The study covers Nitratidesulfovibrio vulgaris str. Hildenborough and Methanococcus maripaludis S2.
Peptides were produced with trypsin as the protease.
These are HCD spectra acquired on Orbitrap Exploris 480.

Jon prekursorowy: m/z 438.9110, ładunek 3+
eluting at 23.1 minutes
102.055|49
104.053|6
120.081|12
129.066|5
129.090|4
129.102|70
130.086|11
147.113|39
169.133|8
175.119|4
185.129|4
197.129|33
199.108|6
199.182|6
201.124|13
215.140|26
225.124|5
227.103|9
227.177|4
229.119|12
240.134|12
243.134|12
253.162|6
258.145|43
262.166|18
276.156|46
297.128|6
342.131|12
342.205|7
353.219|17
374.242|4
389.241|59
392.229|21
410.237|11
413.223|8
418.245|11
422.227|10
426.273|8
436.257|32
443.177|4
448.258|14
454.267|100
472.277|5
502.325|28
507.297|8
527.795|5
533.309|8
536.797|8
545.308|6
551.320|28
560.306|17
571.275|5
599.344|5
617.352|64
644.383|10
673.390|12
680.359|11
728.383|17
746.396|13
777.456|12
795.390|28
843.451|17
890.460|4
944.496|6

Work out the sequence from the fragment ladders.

Precursor record: m/z 438.9110 | charge 3+ | neutral mass 1313.711 Da.

From the C-terminus, the y series, with water plus one proton (19.018) as its origin:
y1 147.113: +128.095 = K
y2 276.156: +129.043 = E
y3 389.241: +113.085 = L/I
y4 502.325: +113.084 = L/I
y5 617.352: +115.027 = D
y6 746.396: +129.044 = E
y7 843.451: +97.055 = P
y8 944.496: +101.045 = T
Going from the last y ion to the whole peptide (MH+): 370.22 = an unread stretch

Start at 1.007 (a proton) and follow the b series from the N-terminus:
b2 243.134: +242.127 = a gap (could be E + L/I, or K + N, in either order)
b4 472.277: +229.143 = a gap (could be K + T, in either order)

From b 243.134, y 944.496 and the neutral mass: 128.10 = K

Reading, N- to C-terminus: [gap 242.127]KTPEDLLEK (unresolved stretches are given as masses). Leu and Ile weigh the same, so both are written L.

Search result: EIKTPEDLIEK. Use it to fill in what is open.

242.127 = EI (calculated 242.127)
Peptide mass: 1313.708 Da (calculated).

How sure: 99%
Marked peaks:
102.055: a1
129.102: y1-H2O
130.086: y1-NH3
147.113: y1
199.108: TP internal
199.182: LI-CO internal
201.124: DL-CO internal
215.140: a2
225.124: b2-H2O
227.103: PE internal
227.177: LI internal
229.119: DL internal
243.134: b2
258.145: y2-H2O
276.156: y2
342.131: PED internal
342.205: DLI internal
353.219: b3-H2O
389.241: y3
413.223: y7-H2O++
422.227: y7++
443.177: TPED internal
454.267: b4-H2O
472.277: b4
502.325: y4
527.795: y9-H2O++
536.797: y9++
551.320: b5-H2O
599.344: y5-H2O
617.352: y5
680.359: b6-H2O
728.383: y6-H2O
746.396: y6
795.390: b7-H2O
843.451: y7
944.496: y8